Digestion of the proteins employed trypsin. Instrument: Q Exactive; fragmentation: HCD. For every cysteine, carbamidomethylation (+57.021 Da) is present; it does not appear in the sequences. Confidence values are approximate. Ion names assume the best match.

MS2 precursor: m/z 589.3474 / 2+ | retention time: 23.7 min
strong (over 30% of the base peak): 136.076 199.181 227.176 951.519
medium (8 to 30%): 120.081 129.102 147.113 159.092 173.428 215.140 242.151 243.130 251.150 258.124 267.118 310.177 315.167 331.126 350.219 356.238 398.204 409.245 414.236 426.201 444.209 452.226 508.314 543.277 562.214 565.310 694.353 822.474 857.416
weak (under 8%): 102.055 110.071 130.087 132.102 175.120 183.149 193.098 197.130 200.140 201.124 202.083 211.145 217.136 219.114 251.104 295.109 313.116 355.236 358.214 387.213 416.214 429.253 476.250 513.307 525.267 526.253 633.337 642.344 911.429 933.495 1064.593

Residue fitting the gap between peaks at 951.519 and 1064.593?
A gap of 113.074 fits leucine or isoleucine (L/I), residue mass 113.084.

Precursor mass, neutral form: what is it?
(m/z − 1.00728) × 2 = 1176.680 Da.

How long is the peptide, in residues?
10 residues long.

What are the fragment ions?
y1: 147.113
y2: 310.177
y3: 409.245
y4: 508.314
y7: 822.474
y8: 951.519
y9: 1064.593
b2: 227.176
y1-H2O: 129.102
y1-NH3: 130.087
a2: 199.181
internal-SN: 202.083
internal-ESN-H2O: 313.116
internal-SNI: 315.167
internal-ESN: 331.126
internal-SNIV: 414.236
internal-LESN: 444.209
imm E: 102.055
imm Y: 136.076

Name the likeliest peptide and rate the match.
  LLESNIVVYK, probability 99%